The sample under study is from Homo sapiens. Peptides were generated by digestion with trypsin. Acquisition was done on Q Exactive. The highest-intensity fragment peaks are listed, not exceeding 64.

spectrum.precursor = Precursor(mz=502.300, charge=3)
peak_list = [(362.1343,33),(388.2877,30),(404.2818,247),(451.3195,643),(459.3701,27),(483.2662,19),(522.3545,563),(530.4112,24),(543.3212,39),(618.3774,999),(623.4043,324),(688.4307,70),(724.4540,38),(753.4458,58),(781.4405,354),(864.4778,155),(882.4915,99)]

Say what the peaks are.
m/z 618.3774: b_3
m/z 451.3195: y_1
m/z 522.3545: y_2
m/z 781.4405: b_4
m/z 623.4043: y_3
m/z 404.2818: b_1
m/z 864.4778: b_5-H2O
m/z 882.4915: b_5
m/z 753.4458: a_4
m/z 724.4540: y_4

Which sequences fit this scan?
[TMTpro]-VVDYTTAK[TMTpro]
Posterior probability: 99%